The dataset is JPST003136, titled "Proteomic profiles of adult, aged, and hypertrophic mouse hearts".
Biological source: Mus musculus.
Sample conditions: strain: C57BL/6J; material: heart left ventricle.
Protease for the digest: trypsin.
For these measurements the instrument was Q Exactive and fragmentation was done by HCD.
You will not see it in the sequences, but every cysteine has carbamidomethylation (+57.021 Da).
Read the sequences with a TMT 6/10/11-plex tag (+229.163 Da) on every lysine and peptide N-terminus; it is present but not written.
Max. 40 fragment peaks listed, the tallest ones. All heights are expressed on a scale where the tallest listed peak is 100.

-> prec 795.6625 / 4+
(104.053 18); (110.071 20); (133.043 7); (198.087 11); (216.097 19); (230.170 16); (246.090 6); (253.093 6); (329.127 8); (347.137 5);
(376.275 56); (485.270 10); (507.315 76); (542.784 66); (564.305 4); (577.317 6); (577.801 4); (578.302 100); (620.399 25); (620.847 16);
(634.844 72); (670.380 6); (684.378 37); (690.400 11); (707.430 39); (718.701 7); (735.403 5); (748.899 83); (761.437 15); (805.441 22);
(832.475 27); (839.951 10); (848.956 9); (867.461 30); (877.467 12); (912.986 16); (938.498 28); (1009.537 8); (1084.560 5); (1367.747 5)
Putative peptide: FEALAAHDALVELSGAMNTAACSLMK
Confidence: very strong, 99%
Mods: only the fixed ones
Formula: C132[13C]8H229N33[15N]2O42S3
Calculated monoisotopic mass: 3178.6231 Da
Bonds covered: 21 of 25
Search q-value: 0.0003
Protein's organism: Mus musculus
Neutral mass: 3178.621 Da
Assignments:
imm M	104.053
imm H	110.071
imm C(cam)	133.043
int(NT-H2O)	198.087
int(NT)	216.097
intact tag	230.170
int(MN)	246.090
int(HD)	253.093
int(MNT-H2O)	329.127
int(MNT)	347.137
y1	376.275
b7++	485.270
y2	507.315
b8++	542.784
b3	577.317
b9++	578.302
y3	620.399
b10++	634.844
b11++	684.378
b4	690.400
y4	707.430
b12++	748.899
b5	761.437
b13++	805.441
b6	832.475
b14-H2O++	839.951
b14++	848.956
y5	867.461
b15++	877.467
b16++	912.986
y6	938.498
y7	1009.537
b8	1084.560
b11	1367.747